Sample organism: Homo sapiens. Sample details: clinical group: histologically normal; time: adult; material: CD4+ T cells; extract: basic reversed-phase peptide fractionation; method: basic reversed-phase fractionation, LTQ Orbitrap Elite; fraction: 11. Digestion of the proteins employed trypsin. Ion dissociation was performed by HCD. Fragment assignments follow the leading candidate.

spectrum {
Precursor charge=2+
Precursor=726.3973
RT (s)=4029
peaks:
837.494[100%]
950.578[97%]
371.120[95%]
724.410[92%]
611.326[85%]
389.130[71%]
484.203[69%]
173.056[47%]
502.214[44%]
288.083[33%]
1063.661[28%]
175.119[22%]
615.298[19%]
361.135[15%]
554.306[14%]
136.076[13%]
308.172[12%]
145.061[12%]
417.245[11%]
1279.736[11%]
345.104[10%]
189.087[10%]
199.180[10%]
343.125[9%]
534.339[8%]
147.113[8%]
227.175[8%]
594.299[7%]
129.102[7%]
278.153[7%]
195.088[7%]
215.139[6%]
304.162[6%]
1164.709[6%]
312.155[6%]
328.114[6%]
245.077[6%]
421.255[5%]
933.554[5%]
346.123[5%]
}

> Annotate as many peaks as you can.
175.119 → y1
304.162 → y2
417.245 → y3
554.306 → y4
611.326 → y5
724.410 → y6
837.494 → y7
950.578 → y8
1063.661 → y9
1164.709 → y10
1279.736 → y11
173.056 → b1
288.083 → b2
389.130 → b3
502.214 → b4
615.298 → b5
594.299 → y5-NH3
933.554 → y8-NH3
371.120 → b3-H2O
484.203 → b4-H2O
145.061 → a1
361.135 → a3
195.088 → int GH
199.180 → int LL-CO
215.139 → int TL
227.175 → int LL
308.172 → int IGH
421.255 → int LIGH

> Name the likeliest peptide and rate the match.
(+43.01)-EDTLLLIGHLER
Estimated confidence: 99%
Also possible: none

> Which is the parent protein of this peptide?
Nuclear pore complex protein Nup205 (NUP205, Q92621), residues 244 to 255.

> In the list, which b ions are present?
b1, b2, b3, b4 and b5.

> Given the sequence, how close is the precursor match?
By calculation the m/z is 726.3963, which means an error of +1.4 ppm.